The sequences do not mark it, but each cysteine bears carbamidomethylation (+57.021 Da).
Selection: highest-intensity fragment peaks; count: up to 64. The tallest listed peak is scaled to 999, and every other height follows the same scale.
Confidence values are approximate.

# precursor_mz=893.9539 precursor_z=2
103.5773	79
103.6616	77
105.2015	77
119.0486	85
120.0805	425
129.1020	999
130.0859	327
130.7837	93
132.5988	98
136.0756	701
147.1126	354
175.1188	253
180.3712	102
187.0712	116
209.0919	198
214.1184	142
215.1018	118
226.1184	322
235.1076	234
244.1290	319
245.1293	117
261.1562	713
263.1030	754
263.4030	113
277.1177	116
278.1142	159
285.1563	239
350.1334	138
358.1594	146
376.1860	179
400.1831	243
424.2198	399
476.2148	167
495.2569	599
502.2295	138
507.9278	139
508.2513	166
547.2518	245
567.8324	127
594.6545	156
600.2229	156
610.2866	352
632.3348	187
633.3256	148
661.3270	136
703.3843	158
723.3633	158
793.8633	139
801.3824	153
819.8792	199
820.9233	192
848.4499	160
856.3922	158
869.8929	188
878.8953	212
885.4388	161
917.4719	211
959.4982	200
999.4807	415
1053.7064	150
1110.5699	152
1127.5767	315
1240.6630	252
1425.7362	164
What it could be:
1. FDVNALKQ(deam)FIDAYNK, 99%
Mods: deamidation on Q8
Molecular formula: C83H123N19O25
Precursor mass error: -0.3 ppm
Cleavages seen: 13 of 14
Observed mass: 1785.893 Da
Peak assignments:
m/z 129.1020: y1-H2O
m/z 263.1030: b2
m/z 261.1562: y2
m/z 136.0756: immonium Y
m/z 495.2569: y4
m/z 120.0805: immonium F
m/z 999.4807: y8
m/z 424.2198: y3
m/z 147.1126: y1
m/z 610.2866: y5
m/z 130.0859: y1-NH3
m/z 244.1290: y2-NH3
m/z 1127.5767: y9
m/z 1240.6630: y10
m/z 547.2518: b5
m/z 400.1831: internal DVNA
m/z 285.1563: internal VNA
m/z 235.1076: a2
m/z 917.4719: b8
m/z 376.1860: internal FID
m/z 476.2148: b4
m/z 1425.7362: y12
m/z 885.4388: precursor-NH3++
m/z 278.1142: internal YN
m/z 723.3633: y6
m/z 214.1184: internal VN
m/z 350.1334: internal DAY
m/z 215.1018: internal DV
m/z 277.1177: internal Q(deam)F
m/z 187.0712: internal DA

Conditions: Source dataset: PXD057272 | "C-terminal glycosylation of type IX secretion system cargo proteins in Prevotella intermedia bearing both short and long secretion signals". Species: Prevotella intermedia ATCC 25611 = DSM 20706. Recorded for this sample: strain: ATCC 25611; medium: brain-heart infusion and tryptic soy broth with hemin, vitamin K and cysteine; time: 24 h growth. enzyme=trypsin. The data come from Orbitrap Fusion Lumos.